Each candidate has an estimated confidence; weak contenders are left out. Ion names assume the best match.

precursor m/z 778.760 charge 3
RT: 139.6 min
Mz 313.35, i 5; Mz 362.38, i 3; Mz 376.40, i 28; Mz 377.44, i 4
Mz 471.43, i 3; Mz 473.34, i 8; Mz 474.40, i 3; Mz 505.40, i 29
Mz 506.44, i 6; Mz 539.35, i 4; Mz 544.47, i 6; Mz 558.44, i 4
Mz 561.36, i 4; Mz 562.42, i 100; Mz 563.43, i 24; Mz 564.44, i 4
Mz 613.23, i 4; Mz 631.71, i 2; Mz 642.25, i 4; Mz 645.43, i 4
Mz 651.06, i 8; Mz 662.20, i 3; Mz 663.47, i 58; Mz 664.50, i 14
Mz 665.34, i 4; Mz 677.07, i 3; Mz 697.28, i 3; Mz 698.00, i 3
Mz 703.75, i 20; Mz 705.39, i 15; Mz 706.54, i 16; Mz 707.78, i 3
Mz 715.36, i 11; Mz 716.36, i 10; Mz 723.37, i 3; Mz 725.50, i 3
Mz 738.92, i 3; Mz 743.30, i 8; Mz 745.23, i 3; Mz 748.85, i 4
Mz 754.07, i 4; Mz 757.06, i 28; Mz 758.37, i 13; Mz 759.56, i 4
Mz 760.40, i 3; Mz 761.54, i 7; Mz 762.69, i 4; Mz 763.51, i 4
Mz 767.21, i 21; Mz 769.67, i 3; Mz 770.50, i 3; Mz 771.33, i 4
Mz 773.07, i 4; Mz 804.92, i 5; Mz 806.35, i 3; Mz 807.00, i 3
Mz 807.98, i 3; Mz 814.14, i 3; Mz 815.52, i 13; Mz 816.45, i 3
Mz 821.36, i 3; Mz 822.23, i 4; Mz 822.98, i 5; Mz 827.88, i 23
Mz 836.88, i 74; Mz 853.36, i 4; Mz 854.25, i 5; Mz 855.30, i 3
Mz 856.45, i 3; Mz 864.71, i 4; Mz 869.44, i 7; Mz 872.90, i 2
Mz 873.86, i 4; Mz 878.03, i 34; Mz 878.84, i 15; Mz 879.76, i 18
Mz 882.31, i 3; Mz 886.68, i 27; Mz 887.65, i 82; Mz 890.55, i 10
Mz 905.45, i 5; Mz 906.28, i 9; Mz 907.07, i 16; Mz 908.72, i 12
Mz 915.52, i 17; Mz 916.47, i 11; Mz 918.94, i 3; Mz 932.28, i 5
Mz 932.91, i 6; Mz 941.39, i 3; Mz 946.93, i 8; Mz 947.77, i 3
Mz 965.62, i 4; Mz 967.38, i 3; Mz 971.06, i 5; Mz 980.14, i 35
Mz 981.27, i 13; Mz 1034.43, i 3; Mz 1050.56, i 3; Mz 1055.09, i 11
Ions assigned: 376.40: y1, 505.40: y2, 562.42: y3, 663.47: y4, 767.21: y11²⁺, 815.52: y12²⁺, 705.39: b4, 965.62: b6, 715.36: b10²⁺, 836.88: b12²⁺, 915.52: b14²⁺, 980.14: b15²⁺, 645.43: y4-H2O, 706.54: b10-H2O²⁺, 878.03: b13-H2O²⁺, 377.44: y1 M+1, 506.44: y2 M+1, 563.43: y3 M+1, 664.50: y4 M+1
Sequence: FSLK(tmt)PYTSFEELTGEK(tmt) - 0.99
Chemical formula: C103[13C]8H170N20[15N]2O32 | Theoretical neutral mass: 2333.2561 Da | Matched intensity: 47% | Bonds covered: 8 of 15 | From protein: Prostaglandin G/H synthase 2 (Ptgs2, Q05769) | Measured neutral mass: 2333.258 Da | Residues whose order the peaks leave open: F1-K4, T7-E10, E11-L12

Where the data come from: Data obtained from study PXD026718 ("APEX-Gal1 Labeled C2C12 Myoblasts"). Sample from Mus musculus. Recorded for this sample: strain: C2C12; material: myoblast cells; treatment: APEX-galectin-1 proximity labeling; extract: streptavidin enrichment of biotinylated proteins. The proteins underwent trypsin digestion. Tandem mass spectra were obtained on Orbitrap Fusion by means of CID fragmentation. Low-resolution MS/MS; allow 0.5 m/z on fragment masses.